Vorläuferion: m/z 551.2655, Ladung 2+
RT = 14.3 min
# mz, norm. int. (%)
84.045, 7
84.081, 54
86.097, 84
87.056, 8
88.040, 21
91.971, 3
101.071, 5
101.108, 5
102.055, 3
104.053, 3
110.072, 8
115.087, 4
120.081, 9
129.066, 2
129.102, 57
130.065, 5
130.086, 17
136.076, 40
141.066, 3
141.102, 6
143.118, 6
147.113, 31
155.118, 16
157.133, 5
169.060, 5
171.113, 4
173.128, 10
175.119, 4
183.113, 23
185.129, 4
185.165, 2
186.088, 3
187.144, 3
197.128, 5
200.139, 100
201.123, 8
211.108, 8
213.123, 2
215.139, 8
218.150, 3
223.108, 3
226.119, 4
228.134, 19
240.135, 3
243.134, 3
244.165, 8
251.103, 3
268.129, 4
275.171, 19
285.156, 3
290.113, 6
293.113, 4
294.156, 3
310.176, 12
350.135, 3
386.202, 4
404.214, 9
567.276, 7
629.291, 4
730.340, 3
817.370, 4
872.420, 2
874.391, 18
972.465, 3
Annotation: 147.11 = y1+ +K, 218.15 = y2+ +A, 275.17 = y3+ +G, 404.21 = y4+ +E, 567.28 = y5+ +Y, 730.34 = y6+ +Y, 817.37 = y7+ +S, 874.39 = y8+ +G, 228.13 = b2+ +NL, 285.16 = b3+ +G, 129.10 = y1-H2O+, 130.09 = y1-NH3+, 201.12 = y2-NH3+, 386.20 = y4-H2O+, 211.11 = b2-NH3+, 268.13 = b3-NH3+, 87.06 = a1+, 200.14 = a2+, 101.07 = int. GA-CO, 129.07 = int. GA, 143.12 = int. LG-CO, 171.11 = int. LG, 223.11 = int. SY-CO, 251.10 = int. SY, 293.11 = int. YE, 350.14 = int. YEG, 84.05 = E-H2O immonium, 84.08 = K-NH3 immonium, 86.10 = L/I immonium, 101.11 = K immonium, 102.06 = E immonium, 136.08 = Y immonium
Call: NLGSYYEGAK
Certainty: almost certain
Elemental formula: C49H72N12O17 | Precursor mass error: +2.4 ppm | Explained intensity: 73% | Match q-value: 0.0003 | Observed mass: 1100.516 Da

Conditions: Protease: trypsin. Instrument = Q Exactive; fragmentation = HCD.